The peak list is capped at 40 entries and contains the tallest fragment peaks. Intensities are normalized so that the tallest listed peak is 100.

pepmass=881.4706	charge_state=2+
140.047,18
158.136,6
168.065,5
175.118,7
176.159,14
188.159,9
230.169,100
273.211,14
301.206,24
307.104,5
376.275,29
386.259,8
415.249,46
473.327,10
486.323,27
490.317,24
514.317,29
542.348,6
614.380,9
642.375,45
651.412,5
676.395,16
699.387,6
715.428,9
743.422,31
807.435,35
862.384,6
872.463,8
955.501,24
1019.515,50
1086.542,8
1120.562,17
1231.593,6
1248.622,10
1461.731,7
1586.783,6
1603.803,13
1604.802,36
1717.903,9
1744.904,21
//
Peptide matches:
1. (tmt)-ANVQTPDMWNK(tmt): 99%
Matched intensity: 75%
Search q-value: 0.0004
Source protein: GH18 domain-containing protein (NEMVEDRAFT_v1g171613, A7SKK4)
Position in protein: 362-372
Labelled peaks: 230.169 (tag ion), 273.211 (a1), 301.206 (b1), 376.275 (y1), 415.249 (b2), 486.323 (a3), 490.317 (y2), 514.317 (b3), 614.380 (a4), 642.375 (b4), 676.395 (y3), 715.428 (a5), 743.422 (b5), 807.435 (y4), 872.463 (precursor-H2O 2+), 955.501 (b7), 1019.515 (y6), 1086.542 (b8), 1120.562 (y7), 1231.593 (y8-NH3), 1248.622 (y8), 1461.731 (y10)

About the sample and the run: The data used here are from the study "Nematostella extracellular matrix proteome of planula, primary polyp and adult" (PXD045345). Taxon: Nematostella vectensis. Recorded for this sample: material: decellularized mesoglea (extracellular matrix). Enzymatic digestion was performed using trypsin. Run on Q Exactive.